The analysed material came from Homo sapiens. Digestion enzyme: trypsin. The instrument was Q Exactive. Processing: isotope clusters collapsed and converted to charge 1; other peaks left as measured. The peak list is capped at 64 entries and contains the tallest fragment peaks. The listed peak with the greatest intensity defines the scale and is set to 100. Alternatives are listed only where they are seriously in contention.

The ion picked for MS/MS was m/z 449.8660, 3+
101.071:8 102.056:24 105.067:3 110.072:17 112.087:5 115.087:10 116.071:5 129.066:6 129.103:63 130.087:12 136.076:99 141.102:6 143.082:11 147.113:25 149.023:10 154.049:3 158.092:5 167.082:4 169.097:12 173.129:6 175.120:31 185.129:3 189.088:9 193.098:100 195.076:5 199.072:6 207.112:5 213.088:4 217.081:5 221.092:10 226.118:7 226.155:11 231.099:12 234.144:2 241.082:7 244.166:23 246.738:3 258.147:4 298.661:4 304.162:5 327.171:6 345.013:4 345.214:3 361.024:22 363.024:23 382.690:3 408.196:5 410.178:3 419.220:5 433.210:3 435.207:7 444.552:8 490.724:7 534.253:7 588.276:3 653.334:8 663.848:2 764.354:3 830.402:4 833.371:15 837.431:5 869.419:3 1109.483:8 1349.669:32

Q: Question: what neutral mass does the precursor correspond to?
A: The m/z less the proton mass (1.00728), all multiplied by 3, is 1346.576 Da.

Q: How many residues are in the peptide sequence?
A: Residue count: 12.

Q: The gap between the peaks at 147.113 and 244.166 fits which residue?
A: The spacing of 97.053 matches proline (P), whose residue mass is 97.053.

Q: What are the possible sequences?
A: {"GYEESEGHNTPK": "firm, 99%"}

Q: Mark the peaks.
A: 102.056: imm E, 110.072: imm H, 129.103: y1-H2O, 130.087: y1-NH3, 136.076: imm Y, 147.113: y1, 189.088: internal-ES-CO, 193.098: a2, 199.072: internal-ES-H2O, 217.081: internal-ES, 221.092: b2, 226.155: y2-H2O, 244.166: y2, 298.661: y5++, 327.171: y6++, 345.214: y3, 382.690: y7-H2O++, 410.178: internal-GHNT, 435.207: y8++, 490.724: y9-H2O++, 653.334: y6, 764.354: y7-H2O, 869.419: y8, 1109.483: y10-H2O

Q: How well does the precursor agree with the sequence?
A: Calculated m/z 449.8652 implies an error of +1.7 ppm.

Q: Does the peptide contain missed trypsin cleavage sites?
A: There are none.

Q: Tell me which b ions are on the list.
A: b2.

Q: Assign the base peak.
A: m/z 193.098 is assigned as a2, that is, the first 2 residues (GY), charge 1+, minus CO.